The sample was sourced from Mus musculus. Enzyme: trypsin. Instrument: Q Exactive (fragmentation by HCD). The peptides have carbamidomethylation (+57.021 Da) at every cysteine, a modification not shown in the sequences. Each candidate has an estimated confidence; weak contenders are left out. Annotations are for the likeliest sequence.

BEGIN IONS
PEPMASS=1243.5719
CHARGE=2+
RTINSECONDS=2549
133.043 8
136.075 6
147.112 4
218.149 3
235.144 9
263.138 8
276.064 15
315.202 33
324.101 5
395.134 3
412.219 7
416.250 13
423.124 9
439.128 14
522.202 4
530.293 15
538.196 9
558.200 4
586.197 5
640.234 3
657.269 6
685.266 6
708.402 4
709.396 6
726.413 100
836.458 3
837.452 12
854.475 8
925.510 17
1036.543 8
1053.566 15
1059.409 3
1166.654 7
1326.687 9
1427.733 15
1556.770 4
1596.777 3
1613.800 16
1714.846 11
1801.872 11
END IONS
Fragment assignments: 147.112 = y1, 218.149 = y2, 315.202 = y3, 416.250 = y4, 530.293 = y5, 726.413 = y7, 854.475 = y8, 925.510 = y9, 1053.566 = y10, 1166.654 = y11, 1326.687 = y12, 1427.733 = y13, 1556.770 = y14, 1613.800 = y15, 1714.846 = y16, 1801.872 = y17, 263.138 = b2, 538.196 = b4, 685.266 = b5, 1059.409 = b9, 708.402 = y7-H2O, 836.458 = y8-H2O, 837.452 = y8-NH3, 1036.543 = y10-NH3, 1596.777 = y15-NH3, 235.144 = a2, 657.269 = a5, 276.064 = int(CD), 324.101 = int(YC), 412.219 = int(PVNT), 439.128 = int(YCD), 586.197 = int(YCDF), 133.043 = C(cam) immonium, 136.075 = Y immonium
Candidates: {"VYCDFSTGETCIQAQPVNTPAK": 0.99}
Theoretical neutral mass: 2485.1254 Da
Matched intensity: 94%
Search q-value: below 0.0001
Protein match: Collagen alpha-2(I) chain (Col1a2, Q01149)
Species: Mus musculus
Stretches of unproven order: V1-Y2, C3-D4, P16-V17